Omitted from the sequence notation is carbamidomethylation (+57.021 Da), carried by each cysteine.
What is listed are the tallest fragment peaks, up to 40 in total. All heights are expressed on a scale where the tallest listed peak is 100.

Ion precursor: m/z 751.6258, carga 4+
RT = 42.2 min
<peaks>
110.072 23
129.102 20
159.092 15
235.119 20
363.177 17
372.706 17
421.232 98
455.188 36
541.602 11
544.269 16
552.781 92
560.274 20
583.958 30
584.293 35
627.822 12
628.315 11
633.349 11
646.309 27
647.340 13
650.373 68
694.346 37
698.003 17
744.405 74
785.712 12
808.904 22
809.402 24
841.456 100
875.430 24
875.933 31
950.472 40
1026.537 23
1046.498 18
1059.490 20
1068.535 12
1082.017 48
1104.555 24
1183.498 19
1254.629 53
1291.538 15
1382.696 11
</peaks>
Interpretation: KKQQHPGGGADPWPHGAPMGGAPPGLGSWK
P(correct): 90%
PTMs: none
Molecular formula: C135H199N41O36S
Bond coverage: 11 of 29
Organism: Homo sapiens
Annotated peaks: immonium H = 110.072; b2++ = 129.102; immonium W = 159.092; internal HP = 235.119; internal QHP = 363.177; y7++ = 372.706; y8++ = 421.232; internal PGGGAD = 455.188; b11-NH3++ = 544.269; b11++ = 552.781; b16+++ = 560.274; b17+++ = 583.958; b17+++ iso1 = 584.293; y13++ = 627.822; b5-NH3 = 633.349; internal PWPHGA = 646.309; b5 = 650.373; b13++ = 694.346; b21+++ = 698.003; y7 = 744.405; y17++ = 808.904; y17++ iso1 = 809.402; y8 = 841.456; b17++ = 875.430; b17++ iso1 = 875.933; y19++ = 950.472; y11 = 1026.537; b21++ = 1046.498; b22++ = 1082.017; b11 = 1104.555; y13 = 1254.629; y15 = 1382.696

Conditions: Sample: Homo sapiens. Digested with trypsin. Frag. method: HCD.